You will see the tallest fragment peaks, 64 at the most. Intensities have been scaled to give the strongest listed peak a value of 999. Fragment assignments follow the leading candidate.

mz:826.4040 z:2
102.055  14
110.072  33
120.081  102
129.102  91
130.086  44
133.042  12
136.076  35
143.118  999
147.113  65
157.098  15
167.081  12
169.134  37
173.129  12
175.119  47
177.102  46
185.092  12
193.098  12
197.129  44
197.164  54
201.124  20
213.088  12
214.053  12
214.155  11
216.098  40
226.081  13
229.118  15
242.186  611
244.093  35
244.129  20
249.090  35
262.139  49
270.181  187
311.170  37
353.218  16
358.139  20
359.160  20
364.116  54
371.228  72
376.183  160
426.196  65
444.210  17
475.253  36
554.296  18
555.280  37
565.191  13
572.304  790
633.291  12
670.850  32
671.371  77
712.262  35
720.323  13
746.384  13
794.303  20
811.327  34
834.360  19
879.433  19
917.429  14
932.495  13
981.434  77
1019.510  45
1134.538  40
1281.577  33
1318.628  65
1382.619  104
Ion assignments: y1+ +K 147.113; y2+ +D 262.139; y3+ +N 376.183; y4+ +V 475.253; y5+ +P 572.304; y6+ +V 671.371; y9+ +SNF 1019.510; y10+ +D 1134.538; y11+ +M(ox) 1281.577; y12+ +T 1382.619; b2+ +(cam)-IV 270.181; b3+ +T 371.228; b5+ +M(ox)D 633.291; b6+ +S 720.323; b7+ +N 834.360; b8+ +F 981.434; y1-H2O+ 129.102; y1-NH3+ 130.086; y2-H2O+ 244.129; y3-NH3+ 359.160; y5-H2O+ 554.296; y5-NH3+ 555.280; y12-CH4SO+ 1318.628; b3-H2O+ 353.218; a1+ 143.118; a2+ 242.186; internal VP-CO 169.134; internal VT-CO 173.129; internal VP 197.129; internal VT 201.124; internal TM(ox) 249.090; internal PVN 311.170; internal TM(ox)D 364.116; internal PVND 426.196; imm. F 120.081
Best hit: (cam)-IVTM(ox)DSNFVPVNDK (medium)
Observed mass: 1650.793 Da

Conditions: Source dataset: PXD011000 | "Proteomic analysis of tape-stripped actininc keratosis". The sample was prepared from Homo sapiens. Sample conditions: material: skin stratum corneum (tape strip); clinical group: actinic keratosis lesion. Digestion was done with trypsin. The fragmentation method was HCD, and the measurements were made on Q Exactive.